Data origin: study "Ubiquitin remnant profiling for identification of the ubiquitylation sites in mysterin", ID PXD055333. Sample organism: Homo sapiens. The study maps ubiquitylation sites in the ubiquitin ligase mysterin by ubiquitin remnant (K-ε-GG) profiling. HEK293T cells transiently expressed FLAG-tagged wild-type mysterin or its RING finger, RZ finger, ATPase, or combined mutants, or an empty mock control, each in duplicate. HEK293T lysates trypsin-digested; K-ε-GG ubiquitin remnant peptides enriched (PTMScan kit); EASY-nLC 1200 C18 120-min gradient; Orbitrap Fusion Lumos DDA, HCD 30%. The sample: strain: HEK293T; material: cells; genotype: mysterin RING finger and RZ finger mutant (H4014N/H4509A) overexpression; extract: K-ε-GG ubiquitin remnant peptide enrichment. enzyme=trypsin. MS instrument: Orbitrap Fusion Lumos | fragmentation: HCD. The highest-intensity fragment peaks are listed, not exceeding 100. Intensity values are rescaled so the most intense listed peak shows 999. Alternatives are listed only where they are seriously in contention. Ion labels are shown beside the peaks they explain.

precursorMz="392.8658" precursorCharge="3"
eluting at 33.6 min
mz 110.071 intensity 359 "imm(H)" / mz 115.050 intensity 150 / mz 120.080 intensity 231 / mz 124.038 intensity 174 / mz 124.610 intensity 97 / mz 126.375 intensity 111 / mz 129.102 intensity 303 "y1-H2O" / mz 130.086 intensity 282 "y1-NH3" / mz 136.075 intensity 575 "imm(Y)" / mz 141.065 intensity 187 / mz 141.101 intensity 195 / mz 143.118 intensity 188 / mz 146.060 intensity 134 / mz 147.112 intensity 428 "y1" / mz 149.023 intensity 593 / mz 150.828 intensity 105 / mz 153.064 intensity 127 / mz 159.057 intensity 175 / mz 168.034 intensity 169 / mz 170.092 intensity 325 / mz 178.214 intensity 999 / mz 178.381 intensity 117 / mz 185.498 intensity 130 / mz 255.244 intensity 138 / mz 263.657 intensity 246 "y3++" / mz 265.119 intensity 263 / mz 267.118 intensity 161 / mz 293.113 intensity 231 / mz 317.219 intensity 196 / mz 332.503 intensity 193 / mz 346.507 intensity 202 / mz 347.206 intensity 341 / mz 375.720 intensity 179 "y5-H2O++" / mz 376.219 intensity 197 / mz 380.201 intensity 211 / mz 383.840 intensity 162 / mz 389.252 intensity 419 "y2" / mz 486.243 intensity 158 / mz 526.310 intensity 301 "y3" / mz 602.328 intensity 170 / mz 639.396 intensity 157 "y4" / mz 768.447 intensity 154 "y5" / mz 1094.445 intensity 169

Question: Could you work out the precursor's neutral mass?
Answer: A neutral mass of 1175.576 Da follows from (m/z − 1.00728) × 3.

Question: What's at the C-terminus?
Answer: Lysine, i.e. K.

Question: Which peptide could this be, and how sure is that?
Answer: NMYELHK(gg)K - confident, 99%

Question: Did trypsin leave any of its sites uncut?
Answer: None.

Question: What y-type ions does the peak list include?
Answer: y1, y2, y3, y4 and y5.